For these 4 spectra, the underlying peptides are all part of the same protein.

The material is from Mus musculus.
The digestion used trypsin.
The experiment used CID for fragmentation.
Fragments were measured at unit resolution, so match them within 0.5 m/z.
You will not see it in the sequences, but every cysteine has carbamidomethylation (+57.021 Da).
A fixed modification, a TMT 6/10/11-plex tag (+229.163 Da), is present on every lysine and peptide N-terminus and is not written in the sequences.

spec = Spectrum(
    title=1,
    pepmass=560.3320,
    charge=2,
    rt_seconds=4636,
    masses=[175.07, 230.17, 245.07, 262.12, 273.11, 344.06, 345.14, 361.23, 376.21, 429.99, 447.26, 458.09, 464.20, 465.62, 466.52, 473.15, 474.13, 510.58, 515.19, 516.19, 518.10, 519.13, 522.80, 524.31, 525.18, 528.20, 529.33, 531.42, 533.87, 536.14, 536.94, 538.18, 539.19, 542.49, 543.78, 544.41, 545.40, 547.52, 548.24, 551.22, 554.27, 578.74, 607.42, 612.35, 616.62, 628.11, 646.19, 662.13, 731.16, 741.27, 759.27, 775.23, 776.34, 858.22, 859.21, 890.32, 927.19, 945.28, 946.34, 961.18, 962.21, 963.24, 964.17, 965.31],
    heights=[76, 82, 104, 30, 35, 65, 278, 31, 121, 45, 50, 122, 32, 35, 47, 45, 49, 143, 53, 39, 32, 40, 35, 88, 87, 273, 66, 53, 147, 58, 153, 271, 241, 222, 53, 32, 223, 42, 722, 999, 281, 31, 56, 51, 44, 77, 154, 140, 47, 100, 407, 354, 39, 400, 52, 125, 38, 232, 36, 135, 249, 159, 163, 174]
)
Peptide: DLTSLVSR (very high)
Assignments:
551.22 parent-H2O^2+
759.27 b5
858.22 b6
775.23 y7
345.14 b1
945.28 b7
646.19 b4
662.13 y6
458.09 b2
741.27 b5-H2O
628.11 b4-H2O
175.07 y1
344.06 y3-NH3
859.21 b6 isotope
474.13 y4
429.99 a2
776.34 y7 isotope
927.19 b7-H2O
946.34 b7 isotope
262.12 y2

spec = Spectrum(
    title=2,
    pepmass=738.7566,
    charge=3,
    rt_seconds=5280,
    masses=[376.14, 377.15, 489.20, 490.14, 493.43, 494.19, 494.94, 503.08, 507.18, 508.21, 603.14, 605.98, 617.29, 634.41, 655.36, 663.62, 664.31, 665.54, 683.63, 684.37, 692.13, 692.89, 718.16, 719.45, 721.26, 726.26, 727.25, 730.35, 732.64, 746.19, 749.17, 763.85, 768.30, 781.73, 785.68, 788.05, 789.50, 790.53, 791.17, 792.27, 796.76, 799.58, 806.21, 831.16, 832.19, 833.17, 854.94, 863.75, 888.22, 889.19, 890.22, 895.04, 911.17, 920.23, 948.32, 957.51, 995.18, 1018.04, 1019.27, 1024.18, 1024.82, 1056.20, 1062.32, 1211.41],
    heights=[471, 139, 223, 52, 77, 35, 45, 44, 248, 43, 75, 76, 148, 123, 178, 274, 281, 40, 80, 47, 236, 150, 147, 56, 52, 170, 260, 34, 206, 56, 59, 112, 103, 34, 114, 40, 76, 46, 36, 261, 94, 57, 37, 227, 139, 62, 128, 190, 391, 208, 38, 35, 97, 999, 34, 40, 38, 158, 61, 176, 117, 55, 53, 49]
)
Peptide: LFLDLGPPQGNSEQIK (very high)
Assignments:
920.23 b15^2+
376.14 y1
888.22 b6
664.31 y10^2+
692.13 y11^2+
831.16 b5
489.20 y2
889.19 b6 isotope
732.64 parent-H2O^3+
863.75 b14^2+
617.29 y3
718.16 b4
377.15 y1 isotope
832.19 b5 isotope
634.41 b10^2+
603.14 b3
746.19 y4
806.21 y13^2+

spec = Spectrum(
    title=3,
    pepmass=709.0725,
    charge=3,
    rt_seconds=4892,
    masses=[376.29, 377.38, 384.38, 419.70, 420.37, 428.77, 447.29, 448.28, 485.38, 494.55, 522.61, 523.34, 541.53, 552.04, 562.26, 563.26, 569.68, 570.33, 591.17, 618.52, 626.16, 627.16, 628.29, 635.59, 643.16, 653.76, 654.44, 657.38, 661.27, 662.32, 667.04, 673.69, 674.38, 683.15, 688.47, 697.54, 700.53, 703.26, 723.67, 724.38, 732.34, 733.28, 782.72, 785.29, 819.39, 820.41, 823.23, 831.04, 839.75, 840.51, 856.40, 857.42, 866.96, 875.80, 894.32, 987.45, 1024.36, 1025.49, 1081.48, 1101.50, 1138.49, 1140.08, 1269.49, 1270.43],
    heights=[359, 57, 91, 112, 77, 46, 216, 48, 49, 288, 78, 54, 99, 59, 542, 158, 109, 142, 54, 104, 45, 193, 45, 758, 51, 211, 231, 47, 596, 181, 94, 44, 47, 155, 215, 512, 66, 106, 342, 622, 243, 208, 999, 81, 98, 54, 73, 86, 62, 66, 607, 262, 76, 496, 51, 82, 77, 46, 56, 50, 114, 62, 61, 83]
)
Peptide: ALGGVGTAPAGGPASAVDAK (very high)
Assignments:
782.72 b17^2+
635.59 y12^2+
856.40 b8 or y18^2+
661.27 y4
562.26 y3
697.54 b15^2+
875.80 b19^2+
376.29 y1
723.67 b16-H2O^2+
732.34 y5
447.29 y2
688.47 b15-H2O^2+
653.76 b14^2+
662.32 y4 isotope
563.26 y3 isotope
1138.49 b12
569.68 b12^2+
703.26 parent-H2O^3+
618.52 b13^2+
541.53 b11^2+
819.39 y6
831.04 b18-H2O^2+
987.45 y8
785.29 b7
1024.36 b10
1269.49 y12
377.38 y1 isotope
1081.48 b11
820.41 y6 isotope
1101.50 y10
448.28 y2 isotope
1025.49 b10 isotope

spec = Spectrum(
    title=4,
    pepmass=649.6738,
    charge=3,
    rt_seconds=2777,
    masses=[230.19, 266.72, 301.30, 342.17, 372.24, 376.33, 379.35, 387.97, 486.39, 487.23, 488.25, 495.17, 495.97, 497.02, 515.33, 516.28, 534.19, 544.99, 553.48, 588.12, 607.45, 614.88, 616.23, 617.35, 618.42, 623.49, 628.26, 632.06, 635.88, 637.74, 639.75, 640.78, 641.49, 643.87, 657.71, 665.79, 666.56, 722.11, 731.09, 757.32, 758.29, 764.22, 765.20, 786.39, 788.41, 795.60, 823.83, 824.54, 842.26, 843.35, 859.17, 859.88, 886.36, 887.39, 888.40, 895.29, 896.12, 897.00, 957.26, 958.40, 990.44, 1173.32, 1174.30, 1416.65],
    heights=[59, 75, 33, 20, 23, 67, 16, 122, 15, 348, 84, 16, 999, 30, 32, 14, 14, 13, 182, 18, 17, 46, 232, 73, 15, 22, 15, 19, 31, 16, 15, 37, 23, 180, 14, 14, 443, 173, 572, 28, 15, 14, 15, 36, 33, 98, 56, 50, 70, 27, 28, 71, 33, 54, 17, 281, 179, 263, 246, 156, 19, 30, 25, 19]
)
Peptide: AADEPEDSELERK (very high)
Assignments:
495.97 y6^2+
731.09 y10^2+
666.56 y9^2+
487.23 b3
957.26 b7
616.23 b4
553.48 y7^2+
722.11 y10-H2O^2+ or y10-NH3^2+
958.40 b7 isotope
387.97 y4^2+
488.25 b3 isotope
266.72 y2^2+
617.35 b4 isotope
842.26 b6
376.33 y1
823.83 y12^2+
786.39 b12^2+
301.30 b1
886.36 y5-NH3
788.41 y11^2+
515.33 y2-NH3
1173.32 b9
757.32 y4-NH3
843.35 b6 isotope
1174.30 b9 isotope
372.24 b2
758.29 y4-NH3 isotope
516.28 y2-NH3 isotope

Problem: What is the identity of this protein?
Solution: Serine/threonine-protein kinase LMTK3 (Lmtk3, Q5XJV6).

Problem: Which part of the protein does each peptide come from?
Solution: DLTSLVSR (903-910), ALGGVGTAPAGGPASAVDAK (1089-1108), LFLDLGPPQGNSEQIK (1181-1196), AADEPEDSELERK (1299-1311).

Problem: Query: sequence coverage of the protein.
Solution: 57 of 1424 residues covered (4%).